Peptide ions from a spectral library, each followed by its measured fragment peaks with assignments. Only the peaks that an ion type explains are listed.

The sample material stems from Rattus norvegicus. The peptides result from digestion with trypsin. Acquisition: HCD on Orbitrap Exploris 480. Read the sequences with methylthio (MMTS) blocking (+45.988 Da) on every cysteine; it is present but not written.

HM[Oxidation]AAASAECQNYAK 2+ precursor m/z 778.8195
110.071 : 96 H immonium | 129.102 : 16 y1-H2O | 130.086 : 10 y1-NH3 | 136.076 : 22 Y immonium |
147.113 : 24 y1 | 191.085 : 6 M[Oxidation]A-CO internal | 200.140 : 5 y2-H2O | 218.150 : 24 y2 |
219.080 : 8 M[Oxidation]A internal | 221.103 : 43 b2-CH4SO | 278.062 : 6 CQ internal | 285.101 : 66 b2 |
290.117 : 10 M[Oxidation]AA internal | 292.140 : 9 b3-CH4SO | 338.127 : 6 b3-H2O | 356.139 : 15 b3 |
381.214 : 13 y3 | 393.165 : 7 b8++ | 427.176 : 16 b4 | 434.218 : 8 b5-CH4SO |
495.258 : 12 y4 | 498.214 : 16 b5 | 585.252 : 6 b6 | 588.715 : 13 b11++ |
592.287 : 7 b7-CH4SO | 623.316 : 6 y5 | 638.271 : 7 b7-H2O | 656.290 : 6 b7 |
670.249 : 9 b12++ | 721.326 : 9 b8-CH4SO | 746.818 : 100 p-CH4SO++ | 769.819 : 9 p-H2O++ |
770.323 : 12 p-H2O++ isotope | 772.316 : 16 y6 | 785.325 : 25 b8 | 901.357 : 11 y7 |
934.317 : 8 b9 | 972.394 : 16 y8 | 1059.420 : 33 y9 | 1062.380 : 10 b10 |
1112.425 : 13 b11-CH4SO | 1130.465 : 34 y10 | 1176.435 : 13 b11 | 1201.488 : 25 y11 |
1272.532 : 91 y12 | 1339.486 : 10 b12 | 1355.578 : 17 y13-CH4SO
Estimated confidence: 99%

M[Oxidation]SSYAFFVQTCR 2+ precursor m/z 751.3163
120.081 : 29 F immonium | 136.076 : 38 Y immonium | 171.077 : 9 b2-CH4SO | 175.119 : 17 y1 |
207.080 : 28 a2 | 217.064 : 12 b2-H2O | 228.135 : 10 VQ internal | 235.075 : 72 b2 |
258.109 : 9 b3-CH4SO | 304.095 : 21 b3-H2O | 322.108 : 10 b3 | 425.165 : 10 y3 |
467.161 : 10 b4-H2O | 553.219 : 24 y4 | 652.289 : 35 y5 | 799.356 : 67 y6 |
946.427 : 100 y7 | 1017.464 : 90 y8 | 1180.532 : 58 y9 | 1267.560 : 47 y10 |
1354.600 : 18 y11
Estimated confidence: 99%